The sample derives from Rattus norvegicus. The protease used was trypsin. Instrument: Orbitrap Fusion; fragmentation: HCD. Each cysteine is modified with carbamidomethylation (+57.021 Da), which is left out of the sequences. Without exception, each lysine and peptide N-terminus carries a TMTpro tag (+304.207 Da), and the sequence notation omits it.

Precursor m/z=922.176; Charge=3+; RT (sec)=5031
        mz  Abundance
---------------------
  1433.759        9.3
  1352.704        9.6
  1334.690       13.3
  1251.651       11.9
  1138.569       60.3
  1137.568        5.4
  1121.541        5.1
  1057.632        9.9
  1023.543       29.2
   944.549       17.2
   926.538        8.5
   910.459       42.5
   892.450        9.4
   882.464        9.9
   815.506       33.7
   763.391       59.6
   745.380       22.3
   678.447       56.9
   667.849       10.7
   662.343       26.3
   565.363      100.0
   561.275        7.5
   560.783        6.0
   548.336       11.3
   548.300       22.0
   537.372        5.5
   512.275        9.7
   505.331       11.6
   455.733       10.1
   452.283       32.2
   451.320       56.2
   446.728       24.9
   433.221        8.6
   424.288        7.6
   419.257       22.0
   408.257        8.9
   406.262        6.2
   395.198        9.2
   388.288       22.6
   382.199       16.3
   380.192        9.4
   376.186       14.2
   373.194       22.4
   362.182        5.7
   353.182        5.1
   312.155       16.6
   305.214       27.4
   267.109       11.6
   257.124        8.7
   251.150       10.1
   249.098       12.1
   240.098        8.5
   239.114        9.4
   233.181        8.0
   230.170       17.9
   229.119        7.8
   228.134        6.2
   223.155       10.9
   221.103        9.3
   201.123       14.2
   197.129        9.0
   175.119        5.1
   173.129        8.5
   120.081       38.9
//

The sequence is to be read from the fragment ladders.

The precursor is at m/z 922.176, its charge is 3+, and its neutral mass is 2763.506 Da.

Series: y; read from: C-terminus; start: water plus a proton (19.018):
y1 451.320: +432.302 = K(+304.21)
y2 565.363: +114.043 = N
y3 678.447: +113.084 = L/I
y4 815.506: +137.059 = H
y5 944.549: +129.043 = E
y6 1057.632: +113.083 = L/I
Beyond the last y ion, up to the whole peptide (MH+): 1706.88 = residues not identified by this step

b series, reading in from the N-terminus, initial value a proton (1.007):
b1 419.257: +418.250 = N with the terminal +304.21
b2 548.300: +129.043 = E
b3 662.343: +114.043 = N
b4 763.391: +101.048 = T
b5 910.459: +147.068 = F
b6 1023.543: +113.084 = L/I
b7 1138.569: +115.026 = D
b8 1251.651: +113.082 = L/I
b9 1352.704: +101.053 = T

The complement of y 1057.632 lies 355.18 from b 1352.704: residues not identified by this step

Together the steps give NENTFLDLT[355.18 Da]LEHLNK, with each open stretch written as its mass. L = Leu or Ile.

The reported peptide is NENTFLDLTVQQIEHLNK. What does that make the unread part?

355.18 Da is VQQ, whose residues add up to 355.186.
Its calculated mass is 2763.505 Da, and the precursor gives 2763.506.

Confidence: 99%
Explained peaks:
120.081  F immonium
173.129  TV-CO internal
201.123  TV internal
223.155  HL-CO internal
228.134  VQ internal
229.119  LD internal
239.114  EH-CO internal
249.098  EH-H2O internal
251.150  HL internal
257.124  QQ internal
267.109  EH internal
305.214  whole tag
362.182  IEH-H2O internal
376.186  FLD internal
380.192  IEH internal
408.257  y4++
419.257  b1+
451.320  y1+
548.300  b2+
548.336  y2-NH3+
565.363  y2+
662.343  b3+
678.447  y3+
745.380  b4-H2O+
763.391  b4+
815.506  y4+
882.464  a5+
892.450  b5-H2O+
910.459  b5+
926.538  y5-H2O+
944.549  y5+
1023.543  b6+
1057.632  y6+
1121.541  b7-NH3+
1138.569  b7+
1251.651  b8+
1334.690  b9-H2O+
1352.704  b9+
1433.759  b10-H2O+